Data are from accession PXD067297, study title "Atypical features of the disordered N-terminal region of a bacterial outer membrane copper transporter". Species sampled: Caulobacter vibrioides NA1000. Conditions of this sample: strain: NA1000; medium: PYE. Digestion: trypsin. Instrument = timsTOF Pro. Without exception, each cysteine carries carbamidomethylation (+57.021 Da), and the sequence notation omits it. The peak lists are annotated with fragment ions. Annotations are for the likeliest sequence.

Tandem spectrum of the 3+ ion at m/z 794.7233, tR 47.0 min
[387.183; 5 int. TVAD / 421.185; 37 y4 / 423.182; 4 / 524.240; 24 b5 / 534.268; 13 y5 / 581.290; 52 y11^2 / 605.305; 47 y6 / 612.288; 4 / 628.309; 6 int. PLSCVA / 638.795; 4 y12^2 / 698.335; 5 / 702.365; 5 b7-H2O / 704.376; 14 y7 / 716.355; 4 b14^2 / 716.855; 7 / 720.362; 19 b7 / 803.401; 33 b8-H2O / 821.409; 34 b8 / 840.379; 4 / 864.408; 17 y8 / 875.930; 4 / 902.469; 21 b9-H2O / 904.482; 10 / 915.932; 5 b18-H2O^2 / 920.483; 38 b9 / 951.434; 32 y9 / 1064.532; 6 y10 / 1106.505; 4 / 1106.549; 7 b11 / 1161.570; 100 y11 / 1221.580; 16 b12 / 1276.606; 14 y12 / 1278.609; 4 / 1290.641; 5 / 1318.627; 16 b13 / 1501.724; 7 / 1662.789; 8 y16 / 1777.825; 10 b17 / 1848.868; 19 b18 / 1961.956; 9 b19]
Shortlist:
1. DHTGLPVTVADDPLSCVALGCGK (99%)
Elemental formula: C100H164N28O35S2
Precursor mass error: +5.3 ppm
Intensity explained: 91%
Bonds covered: 13 of 22
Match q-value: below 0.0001
Source protein: Cell shape-determining protein MreB (mreB, A0A0H3C7V4)
Residues: 308-330
Species: Caulobacter vibrioides
Precursor neutral mass: 2381.148 Da
Stretches of unproven order: D1-L5, P6-V7, A10-D11, G20-K23